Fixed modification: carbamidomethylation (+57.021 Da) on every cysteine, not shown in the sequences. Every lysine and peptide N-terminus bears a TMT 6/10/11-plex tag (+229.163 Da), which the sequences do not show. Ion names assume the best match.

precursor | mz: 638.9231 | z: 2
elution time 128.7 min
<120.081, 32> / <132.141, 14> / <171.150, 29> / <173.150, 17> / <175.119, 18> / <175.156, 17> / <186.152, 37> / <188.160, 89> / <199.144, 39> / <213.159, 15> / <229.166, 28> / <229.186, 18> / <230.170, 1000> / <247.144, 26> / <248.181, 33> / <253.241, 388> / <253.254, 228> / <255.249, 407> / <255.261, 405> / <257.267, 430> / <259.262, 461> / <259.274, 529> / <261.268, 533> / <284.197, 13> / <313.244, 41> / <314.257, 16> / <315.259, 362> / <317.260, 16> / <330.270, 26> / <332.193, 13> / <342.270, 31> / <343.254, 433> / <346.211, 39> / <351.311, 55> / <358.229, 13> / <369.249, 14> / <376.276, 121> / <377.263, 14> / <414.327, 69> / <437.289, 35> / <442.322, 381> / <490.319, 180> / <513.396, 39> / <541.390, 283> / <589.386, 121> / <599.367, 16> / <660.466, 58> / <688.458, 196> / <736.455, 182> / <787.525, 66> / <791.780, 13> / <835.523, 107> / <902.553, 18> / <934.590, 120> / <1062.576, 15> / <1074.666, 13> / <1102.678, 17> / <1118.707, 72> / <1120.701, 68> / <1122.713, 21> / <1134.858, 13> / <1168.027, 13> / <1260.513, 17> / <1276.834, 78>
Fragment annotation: y1 +K at 376.276; y2 +N at 490.319; y3 +V at 589.386; y4 +F at 736.455; y5 +V at 835.523; y6 +V at 934.590; b1 +I at 343.254; b2 +V at 442.322; b3 +V at 541.390; b4 +F at 688.458; b5 +V at 787.525; a1 at 315.259; a2 at 414.327; a3 at 513.396; a4 at 660.466; p at 1276.834; internal VVF at 346.211; F immonium at 120.081; whole tag at 230.170
Best hit: IVVFVNK (prob. 99%)
Modified residues: only the fixed ones | Theoretical neutral mass: 1275.8320 Da | Mass error: -0.3 ppm | Explained intensity: 47% | Bond coverage: 6 of 6 | Protein: Elongation factor Tu, mitochondrial (MGAL_10B052720, A0A8B6EGY0) | Protein positions: 171-177 | Taxon: Mytilus galloprovincialis | Observed mass: 1275.832 Da | Residues the ladder does not order: none

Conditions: Organism(s): Mytilus galloprovincialis. Conditions of this sample: material: oocytes; multiplexed conditions: seawater control, DMSO 1.5 M, ethylene glycol 1.5 M, each cryoprotectant with flash freezing or monitored slow freezing; fraction: 8. Protease used: trypsin. The experiment used LTQ Orbitrap Elite as its mass spectrometer.